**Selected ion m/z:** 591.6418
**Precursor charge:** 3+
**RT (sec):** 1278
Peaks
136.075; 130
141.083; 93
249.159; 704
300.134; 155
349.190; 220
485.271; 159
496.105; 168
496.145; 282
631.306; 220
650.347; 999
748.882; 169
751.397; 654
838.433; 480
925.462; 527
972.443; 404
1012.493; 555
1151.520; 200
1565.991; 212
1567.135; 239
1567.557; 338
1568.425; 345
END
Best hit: YIKDLQSSSTSTIMAK (0.90)
Modified residues: none | Molecular formula: C76H129N19O27S | Intensity explained: 63% | Backbone bonds with an ion: 7 of 15 | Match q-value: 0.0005 | Observed mass: 1771.904 Da
Peaks accounted for:
349.190 → y3
650.347 → y6
751.397 → y7
838.433 → y8
925.462 → y9
1012.493 → y10
748.882 → y14(2+)
249.159 → a2
485.271 → internal KDLQ
136.075 → Imm-Y

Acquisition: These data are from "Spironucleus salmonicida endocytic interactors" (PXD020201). Organism(s): Spironucleus salmonicida. Native anti-HA co-immunoprecipitation from wild-type and HA-CHC transgenic S. salmonicida trophozoites without cross-linking; SDS-PAGE, Instant blue staining, in-gel trypsin digestion; label-free LC-MS/MS on Orbitrap Fusion Lumos; Scaffold spectral-count filtering. Conditions of this sample: extract: native anti-HA co-immunoprecipitation eluate. Peptides were produced with trypsin as the protease. MS/MS acquired on Orbitrap Fusion Lumos.